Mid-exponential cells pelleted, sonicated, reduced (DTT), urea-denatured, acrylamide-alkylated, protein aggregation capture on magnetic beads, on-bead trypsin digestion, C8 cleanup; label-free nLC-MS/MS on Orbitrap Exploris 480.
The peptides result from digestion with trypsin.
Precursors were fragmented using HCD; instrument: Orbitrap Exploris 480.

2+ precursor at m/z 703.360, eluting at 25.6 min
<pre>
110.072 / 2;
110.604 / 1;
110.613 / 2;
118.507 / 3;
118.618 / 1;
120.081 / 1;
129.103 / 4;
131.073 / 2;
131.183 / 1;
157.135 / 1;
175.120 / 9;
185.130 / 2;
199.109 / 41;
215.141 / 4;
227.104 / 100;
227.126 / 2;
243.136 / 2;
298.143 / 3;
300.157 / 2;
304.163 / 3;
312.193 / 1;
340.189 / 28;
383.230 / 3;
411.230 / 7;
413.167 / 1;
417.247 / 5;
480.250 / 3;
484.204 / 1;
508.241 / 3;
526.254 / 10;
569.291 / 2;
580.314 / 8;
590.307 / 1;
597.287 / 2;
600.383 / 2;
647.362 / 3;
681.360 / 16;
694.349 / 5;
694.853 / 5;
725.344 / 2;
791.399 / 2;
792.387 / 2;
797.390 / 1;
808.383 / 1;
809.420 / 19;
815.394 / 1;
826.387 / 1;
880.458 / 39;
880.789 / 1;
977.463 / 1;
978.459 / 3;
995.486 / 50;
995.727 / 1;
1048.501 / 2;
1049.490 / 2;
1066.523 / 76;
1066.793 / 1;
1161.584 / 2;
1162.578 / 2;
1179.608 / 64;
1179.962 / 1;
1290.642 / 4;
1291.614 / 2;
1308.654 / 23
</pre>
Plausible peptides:
- PEIADAQTYLER (near certain)
Modified residues: none; Formula: C61H96N16O22; Calculated monoisotopic mass: 1404.6885 Da; Explained intensity: 92%; Cleavages seen: 11 of 11; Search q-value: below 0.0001; Protein match: 4-amino-4-deoxychorismate lyase (C3Y92_13555, A0A4P6HLW6); Residues whose order the peaks leave open: none
Fragment assignments: internal IA-CO = 157.14, y1 = 175.12, internal IA = 185.13, a2 = 199.11, internal EI-CO = 215.14, b2 = 227.10, internal EI = 243.14, internal IAD = 300.16, y2 = 304.16, a3 = 312.19, b3 = 340.19, a4 = 383.23, b4 = 411.23, y3 = 417.25, b5-H2O = 508.24, b5 = 526.25, y4 = 580.31, y10^2+ = 590.31, b6 = 597.29, y5 = 681.36, precursor-H2O^2+ = 694.35, precursor-H2O^2+ M+1 = 694.85, b7 = 725.34, y6-NH3 = 792.39, b8-H2O = 808.38, y6 = 809.42, y7 = 880.46, y8-NH3 = 978.46, y8 = 995.49, y9-NH3 = 1049.49, y9 = 1066.52, y10-NH3 = 1162.58, y10 = 1179.61, y11-H2O = 1290.64, y11-NH3 = 1291.61, y11 = 1308.65